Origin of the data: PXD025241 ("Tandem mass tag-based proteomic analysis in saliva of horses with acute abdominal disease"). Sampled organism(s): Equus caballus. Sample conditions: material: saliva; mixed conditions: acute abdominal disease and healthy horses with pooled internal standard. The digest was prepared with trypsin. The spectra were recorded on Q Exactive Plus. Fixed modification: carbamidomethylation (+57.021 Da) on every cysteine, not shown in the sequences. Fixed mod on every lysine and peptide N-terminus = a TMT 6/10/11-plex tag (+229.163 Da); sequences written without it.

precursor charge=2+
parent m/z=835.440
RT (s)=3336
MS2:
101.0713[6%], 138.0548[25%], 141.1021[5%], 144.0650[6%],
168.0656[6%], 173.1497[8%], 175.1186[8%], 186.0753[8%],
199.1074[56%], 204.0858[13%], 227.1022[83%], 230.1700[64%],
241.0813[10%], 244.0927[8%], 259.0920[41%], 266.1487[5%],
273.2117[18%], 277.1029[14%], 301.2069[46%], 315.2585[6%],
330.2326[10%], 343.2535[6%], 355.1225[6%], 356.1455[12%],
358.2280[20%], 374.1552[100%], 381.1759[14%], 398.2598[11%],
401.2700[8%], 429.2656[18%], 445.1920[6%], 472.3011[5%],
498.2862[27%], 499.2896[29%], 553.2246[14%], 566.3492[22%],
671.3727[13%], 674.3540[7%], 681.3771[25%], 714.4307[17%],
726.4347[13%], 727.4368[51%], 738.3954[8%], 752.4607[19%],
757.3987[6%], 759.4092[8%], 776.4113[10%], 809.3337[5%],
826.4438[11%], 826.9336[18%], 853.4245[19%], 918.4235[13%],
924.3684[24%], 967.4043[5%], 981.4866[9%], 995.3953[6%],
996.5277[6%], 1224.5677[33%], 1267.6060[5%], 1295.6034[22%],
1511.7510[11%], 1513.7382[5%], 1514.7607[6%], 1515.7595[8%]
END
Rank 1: LESDEDGKYR
Match probability: 0.50
Other candidates: another sequence or form (0.50)
Observed mass: 1668.865 Da
What each peak is: 230.1700 is tag ion; 752.4607 is y4; 826.9336 is p-NH3²⁺; 918.4235 is b6; 826.4438 is p-H2O²⁺; 175.1186 is y1; 674.3540 is b4; 315.2585 is a1; 343.2535 is b1; 996.5277 is y6; 472.3011 is b2